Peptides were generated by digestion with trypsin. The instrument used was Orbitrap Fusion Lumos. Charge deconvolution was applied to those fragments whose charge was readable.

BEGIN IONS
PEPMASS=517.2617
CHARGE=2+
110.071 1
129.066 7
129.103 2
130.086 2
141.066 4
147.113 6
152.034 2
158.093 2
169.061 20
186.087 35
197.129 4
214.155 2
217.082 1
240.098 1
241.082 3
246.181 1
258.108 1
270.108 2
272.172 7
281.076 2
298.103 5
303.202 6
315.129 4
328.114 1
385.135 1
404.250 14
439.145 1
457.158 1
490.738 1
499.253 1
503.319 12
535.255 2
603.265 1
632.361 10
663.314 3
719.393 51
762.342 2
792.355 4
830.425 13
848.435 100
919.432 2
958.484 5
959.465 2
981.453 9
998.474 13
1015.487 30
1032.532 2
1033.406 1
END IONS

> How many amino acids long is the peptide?
10 residues.

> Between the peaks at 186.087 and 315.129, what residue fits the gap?
Difference 129.042, in line with glutamate (E) (residue mass 129.043).

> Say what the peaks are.
848.435: y8
719.393: y7
186.087: b2
169.061: b2-NH3
404.250: y4
830.425: y8-H2O
503.319: y5
632.361: y6
147.113: y1
303.202: y3
298.103: b3-NH3
958.484: y9-H2O
315.129: b3
959.465: y9-NH3
158.093: a2
129.103: y1-H2O
130.086: y1-NH3
385.135: b4-NH3
240.098: int(QE-H2O)
217.082: int(ES)
246.181: y2
258.108: int(QE)

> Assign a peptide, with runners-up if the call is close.
GQESEVTGVK - confident, 99%

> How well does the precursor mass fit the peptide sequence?
By calculation the m/z is 517.2617, which means an error of +0.1 ppm.